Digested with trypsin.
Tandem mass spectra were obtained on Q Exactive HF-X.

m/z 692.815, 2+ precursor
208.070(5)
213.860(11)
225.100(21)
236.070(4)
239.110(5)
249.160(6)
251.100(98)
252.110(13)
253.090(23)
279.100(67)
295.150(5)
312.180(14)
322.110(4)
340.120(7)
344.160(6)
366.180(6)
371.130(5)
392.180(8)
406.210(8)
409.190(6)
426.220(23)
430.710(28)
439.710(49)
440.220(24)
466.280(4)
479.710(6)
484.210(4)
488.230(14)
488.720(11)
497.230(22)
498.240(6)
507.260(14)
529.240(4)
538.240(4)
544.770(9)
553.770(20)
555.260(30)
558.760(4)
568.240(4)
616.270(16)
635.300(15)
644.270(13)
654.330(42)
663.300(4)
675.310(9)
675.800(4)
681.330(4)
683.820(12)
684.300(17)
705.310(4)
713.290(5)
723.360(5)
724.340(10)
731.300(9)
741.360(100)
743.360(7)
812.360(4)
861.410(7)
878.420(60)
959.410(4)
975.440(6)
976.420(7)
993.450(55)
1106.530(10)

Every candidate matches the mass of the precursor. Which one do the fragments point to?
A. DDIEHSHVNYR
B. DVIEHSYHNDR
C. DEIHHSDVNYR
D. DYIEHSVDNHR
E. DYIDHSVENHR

Answer: E
Series b and y, matched ions: 1 for A, 2 for B, 1 for C, 10 for D and 17 for E.

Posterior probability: 99%
Peak annotations: y(2) +HR (312.180), y(3) +N (426.220), y(4) +E (555.260), y(5) +V (654.330), y(6) +S (741.360), y(7) +H (878.420), y(7)++ (439.710), y(8) +D (993.450), y(8)++ (497.230), y(9) +I (1106.530), y(9)++ (553.770), y(10)++ +Y (635.300), b(2) +DY (279.100), b(3) +I (392.180), b(5) +DH (644.270), b(6) +S (731.300), b(8) +VE (959.410), y(2)-NH3 (295.150), y(3)-NH3 (409.190), y(4)-NH3 (538.240), y(6)-H2O (723.360), y(6)-NH3 (724.340), y(7)-H2O++ (430.710), y(8)-H2O (975.440), y(8)-NH3 (976.420), y(8)-H2O++ (488.230), y(8)-NH3++ (488.720), y(9)-H2O++ (544.770), b(6)-H2O (713.290), b(7)-H2O (812.360), a(2) (251.100), a(5) (616.270), p-NH3++ (684.300), int(HS) (225.100), int(NH) (252.110), int(YIDH) (529.240)